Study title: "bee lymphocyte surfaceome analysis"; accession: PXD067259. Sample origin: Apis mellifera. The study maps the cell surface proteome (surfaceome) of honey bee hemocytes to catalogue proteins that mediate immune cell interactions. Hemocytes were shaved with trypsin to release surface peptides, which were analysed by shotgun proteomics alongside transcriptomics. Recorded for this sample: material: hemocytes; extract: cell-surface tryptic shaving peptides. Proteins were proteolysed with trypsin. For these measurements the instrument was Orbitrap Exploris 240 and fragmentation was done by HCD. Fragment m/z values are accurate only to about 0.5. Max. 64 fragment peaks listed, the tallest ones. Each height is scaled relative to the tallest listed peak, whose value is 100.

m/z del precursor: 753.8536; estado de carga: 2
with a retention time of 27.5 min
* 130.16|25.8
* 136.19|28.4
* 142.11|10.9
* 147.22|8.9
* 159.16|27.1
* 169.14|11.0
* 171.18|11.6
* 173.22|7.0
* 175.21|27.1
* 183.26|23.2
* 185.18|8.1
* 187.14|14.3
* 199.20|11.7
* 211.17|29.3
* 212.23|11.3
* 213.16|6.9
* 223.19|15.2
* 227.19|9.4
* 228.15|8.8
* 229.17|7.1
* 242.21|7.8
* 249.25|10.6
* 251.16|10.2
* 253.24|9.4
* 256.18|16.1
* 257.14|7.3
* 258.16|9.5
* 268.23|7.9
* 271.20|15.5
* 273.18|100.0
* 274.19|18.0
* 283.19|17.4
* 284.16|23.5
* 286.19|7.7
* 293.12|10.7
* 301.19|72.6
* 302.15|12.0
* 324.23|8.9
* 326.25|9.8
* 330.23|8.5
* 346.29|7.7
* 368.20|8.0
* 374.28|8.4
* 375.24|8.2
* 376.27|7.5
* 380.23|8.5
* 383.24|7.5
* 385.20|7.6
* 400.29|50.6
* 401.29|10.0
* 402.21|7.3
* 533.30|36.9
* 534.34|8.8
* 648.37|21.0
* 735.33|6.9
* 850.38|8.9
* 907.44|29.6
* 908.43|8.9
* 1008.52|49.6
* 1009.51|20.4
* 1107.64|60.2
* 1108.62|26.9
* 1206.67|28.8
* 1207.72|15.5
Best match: NWVVTGSDDMQVR (confidence 0.99)
Formula: C63H99N19O22S
Calculated monoisotopic mass: 1505.6933 Da
Precursor mass error: -0.4 ppm
Share of listed intensity explained: 59%
Bond coverage: 8 of 12
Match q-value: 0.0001
Organism: Apis mellifera
Peak annotations: 175.21 is y1 | 533.30 is y4 | 648.37 is y5 | 850.38 is y7 | 907.44 is y8 | 1008.52 is y9 | 1107.64 is y10 | 1206.67 is y11 | 301.19 is b2 | 400.29 is b3 | 256.18 is y2-H2O | 385.20 is y3-NH3 | 283.19 is b2-H2O | 284.16 is b2-NH3 | 383.24 is b3-NH3 | 273.18 is a2 | 159.16 is immonium W | 401.29 is b3 iso1 | 534.34 is y4 iso1 | 908.43 is y8 iso1 | 1009.51 is y9 iso1 | 1108.62 is y10 iso1 | 1207.72 is y11 iso1